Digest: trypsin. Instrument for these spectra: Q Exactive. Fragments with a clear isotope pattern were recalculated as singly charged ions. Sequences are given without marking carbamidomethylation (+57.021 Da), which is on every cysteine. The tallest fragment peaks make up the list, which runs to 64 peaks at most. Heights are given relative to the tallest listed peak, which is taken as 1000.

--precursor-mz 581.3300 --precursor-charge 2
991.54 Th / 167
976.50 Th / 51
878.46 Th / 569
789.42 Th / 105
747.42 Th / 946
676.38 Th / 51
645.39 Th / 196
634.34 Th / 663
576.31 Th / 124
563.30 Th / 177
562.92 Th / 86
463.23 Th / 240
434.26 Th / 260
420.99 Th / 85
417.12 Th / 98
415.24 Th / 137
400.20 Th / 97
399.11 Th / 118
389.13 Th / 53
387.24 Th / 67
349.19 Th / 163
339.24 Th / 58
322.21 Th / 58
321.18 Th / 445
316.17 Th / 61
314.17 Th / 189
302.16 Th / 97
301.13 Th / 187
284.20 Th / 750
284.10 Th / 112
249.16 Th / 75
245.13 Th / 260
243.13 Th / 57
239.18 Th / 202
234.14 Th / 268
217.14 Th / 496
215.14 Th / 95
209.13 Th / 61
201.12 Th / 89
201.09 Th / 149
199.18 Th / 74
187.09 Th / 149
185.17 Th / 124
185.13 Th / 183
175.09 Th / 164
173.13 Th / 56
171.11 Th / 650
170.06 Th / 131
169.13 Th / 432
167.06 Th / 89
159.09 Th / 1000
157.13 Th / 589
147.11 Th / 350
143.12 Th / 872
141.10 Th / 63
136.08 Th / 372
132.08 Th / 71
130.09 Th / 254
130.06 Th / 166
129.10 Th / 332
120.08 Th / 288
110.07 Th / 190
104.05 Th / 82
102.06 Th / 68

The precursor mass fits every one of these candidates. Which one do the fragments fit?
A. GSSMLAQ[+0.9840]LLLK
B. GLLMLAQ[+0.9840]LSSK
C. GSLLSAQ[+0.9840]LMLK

Best fit: B
Matched fragment ions of the b and y series: 1 for A, 12 for B and 1 for C.

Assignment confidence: confident, 99%
Peak annotations: 147.11 is y1 | 234.14 is y2 | 321.18 is y3 | 434.26 is y4 | 563.30 is y5 | 634.34 is y6 | 747.42 is y7 | 878.46 is y8 | 991.54 is y9 | 171.11 is b2 | 284.20 is b3 | 415.24 is b4 | 129.10 is y1-H2O | 130.09 is y1-NH3 | 143.12 is a2 | 387.24 is a4 | 157.13 is int(LA-CO) | 173.13 is int(LS-CO) | 185.13 is int(LA) | 201.09 is int(AQ[+0.9840]) | 201.12 is int(LS) | 215.14 is int(Q[+0.9840]L-CO) | 217.14 is int(LM-CO) | 243.13 is int(Q[+0.9840]L) | 245.13 is int(LM) | 314.17 is int(LAQ[+0.9840]) | 316.17 is int(MLA) | 104.05 is imm. M